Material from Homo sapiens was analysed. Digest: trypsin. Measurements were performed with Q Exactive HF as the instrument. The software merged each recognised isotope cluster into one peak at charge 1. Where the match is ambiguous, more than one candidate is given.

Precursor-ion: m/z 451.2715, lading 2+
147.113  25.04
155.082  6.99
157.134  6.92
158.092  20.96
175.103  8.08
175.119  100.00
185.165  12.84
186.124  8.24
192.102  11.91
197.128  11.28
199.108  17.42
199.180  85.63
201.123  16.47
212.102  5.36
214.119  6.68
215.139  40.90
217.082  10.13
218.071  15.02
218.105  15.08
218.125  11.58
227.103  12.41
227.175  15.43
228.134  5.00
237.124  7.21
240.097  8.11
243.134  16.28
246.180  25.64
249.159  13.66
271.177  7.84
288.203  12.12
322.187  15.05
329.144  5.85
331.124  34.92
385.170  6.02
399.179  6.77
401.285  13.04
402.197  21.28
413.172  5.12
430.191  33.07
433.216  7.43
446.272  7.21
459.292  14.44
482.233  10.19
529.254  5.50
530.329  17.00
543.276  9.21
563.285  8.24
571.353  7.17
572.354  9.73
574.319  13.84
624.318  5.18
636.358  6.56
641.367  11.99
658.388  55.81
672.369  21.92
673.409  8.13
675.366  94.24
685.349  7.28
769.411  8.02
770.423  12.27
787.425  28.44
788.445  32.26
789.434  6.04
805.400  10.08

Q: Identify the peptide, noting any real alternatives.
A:
1. LLTDNVVK (confidence 0.99)

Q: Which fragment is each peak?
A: 147.11 y1, 199.18 a2, 227.18 b2, 246.18 y2, 329.14 internal DNV, 331.12 internal TDN, 430.19 internal TDNV, 459.29 y4, 574.32 y5, 675.37 y6, 788.45 y7

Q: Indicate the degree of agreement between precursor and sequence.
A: Error +0.5 ppm vs. calculated m/z 451.2713.

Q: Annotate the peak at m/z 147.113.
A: The peak at m/z 147.113 comes from y1, that is, the last residue (K), charge 1+.

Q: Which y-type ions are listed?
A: y1, y2, y4, y5, y6 and y7.